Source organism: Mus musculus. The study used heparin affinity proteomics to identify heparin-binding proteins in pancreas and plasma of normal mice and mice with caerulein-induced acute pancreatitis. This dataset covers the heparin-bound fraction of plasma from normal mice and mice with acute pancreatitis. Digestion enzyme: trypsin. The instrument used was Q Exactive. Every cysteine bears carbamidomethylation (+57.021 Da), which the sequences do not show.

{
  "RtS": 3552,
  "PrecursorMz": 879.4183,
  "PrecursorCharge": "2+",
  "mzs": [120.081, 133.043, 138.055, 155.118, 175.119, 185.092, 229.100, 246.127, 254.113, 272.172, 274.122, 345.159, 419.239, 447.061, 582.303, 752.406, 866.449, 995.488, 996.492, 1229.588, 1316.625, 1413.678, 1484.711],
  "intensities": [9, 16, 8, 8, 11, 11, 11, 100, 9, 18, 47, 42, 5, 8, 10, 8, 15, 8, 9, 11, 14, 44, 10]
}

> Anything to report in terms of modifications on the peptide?
None.

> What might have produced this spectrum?
CLAPSSFENGIYFPR
Estimated confidence: 99%

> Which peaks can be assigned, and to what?
* 120.08 = Imm-F
* 133.04 = a1
* 175.12 = y1
* 185.09 = int. PS
* 246.13 = a2
* 272.17 = y2
* 274.12 = b2
* 345.16 = b3
* 419.24 = y3
* 582.30 = y4
* 752.41 = y6
* 866.45 = y7
* 995.49 = y8
* 996.49 = y8 13C
* 1229.59 = y10
* 1316.63 = y11
* 1413.68 = y12
* 1484.71 = y13

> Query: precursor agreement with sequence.
The computed m/z is 879.4194; the error is therefore -1.3 ppm.

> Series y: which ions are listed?
y1, y2, y3, y4, y6, y7, y8, y10, y11, y12 and y13.

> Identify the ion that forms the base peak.
You are looking at a2 at m/z 246.127, which corresponds to the first 2 residues (CL), charge 1+, minus CO.